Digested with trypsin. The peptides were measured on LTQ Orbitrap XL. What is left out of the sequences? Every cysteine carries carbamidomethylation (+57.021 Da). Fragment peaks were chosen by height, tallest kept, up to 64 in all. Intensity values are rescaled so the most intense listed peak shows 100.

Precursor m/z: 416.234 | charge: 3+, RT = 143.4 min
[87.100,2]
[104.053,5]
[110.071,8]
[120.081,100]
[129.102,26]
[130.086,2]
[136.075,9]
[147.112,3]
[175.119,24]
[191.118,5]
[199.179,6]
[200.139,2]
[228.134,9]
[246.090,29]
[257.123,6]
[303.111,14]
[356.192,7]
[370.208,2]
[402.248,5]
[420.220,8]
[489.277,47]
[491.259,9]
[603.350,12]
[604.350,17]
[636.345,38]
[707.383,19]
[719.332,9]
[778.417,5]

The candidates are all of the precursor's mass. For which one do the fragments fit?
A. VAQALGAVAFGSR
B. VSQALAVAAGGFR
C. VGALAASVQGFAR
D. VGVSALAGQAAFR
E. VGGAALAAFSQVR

The answer is E, VGGAALAAFSQVR. Per candidate, the matched b and y ions number 4 for A, 1 for B, 2 for C, 1 for D and 7 for E.

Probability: 99%
Peak assignments: [(120.081, "imm. F"), (129.102, "a_2"), (175.119, "y_1"), (200.139, "QV-CO internal"), (228.134, "QV internal"), (257.123, "GGAA internal"), (356.192, "b_5"), (402.248, "y_3"), (489.277, "y_4"), (636.345, "y_5"), (707.383, "y_6"), (778.417, "y_7")]